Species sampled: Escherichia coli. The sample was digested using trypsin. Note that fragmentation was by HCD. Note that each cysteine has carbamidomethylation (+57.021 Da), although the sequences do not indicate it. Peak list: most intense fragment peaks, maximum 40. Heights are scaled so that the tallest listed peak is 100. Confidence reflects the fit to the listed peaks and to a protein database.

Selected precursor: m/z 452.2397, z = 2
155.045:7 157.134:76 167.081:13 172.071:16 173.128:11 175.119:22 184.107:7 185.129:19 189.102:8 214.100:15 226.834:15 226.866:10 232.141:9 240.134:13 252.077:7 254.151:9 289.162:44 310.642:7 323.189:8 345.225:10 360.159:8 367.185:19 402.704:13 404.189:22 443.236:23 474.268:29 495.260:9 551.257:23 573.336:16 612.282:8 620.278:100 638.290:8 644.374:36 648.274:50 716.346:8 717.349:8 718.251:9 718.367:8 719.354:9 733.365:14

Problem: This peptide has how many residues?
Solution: Peptide length = 8 residues.

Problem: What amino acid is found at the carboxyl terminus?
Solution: Residue: arginine (R).

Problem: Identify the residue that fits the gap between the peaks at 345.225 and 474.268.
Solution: A difference of 129.043 is observed; it matches glutamate (E), residue mass 129.043.

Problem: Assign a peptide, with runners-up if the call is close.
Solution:
  QMAVEIGR (confidence 99%)

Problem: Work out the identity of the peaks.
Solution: y_1 = 175.12; y_2 = 232.14; y_3 = 345.23; y_4 = 474.27; y_5 = 573.34; y_6 = 644.37; precursor-H2O++ = 443.24

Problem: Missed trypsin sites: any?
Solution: None were missed.

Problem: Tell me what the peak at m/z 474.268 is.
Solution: m/z 474.268, ion y_4, the last 4 residues (EIGR), charge 1+.

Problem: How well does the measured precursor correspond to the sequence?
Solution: Calculation gives m/z 452.2395, hence an error of +0.5 ppm.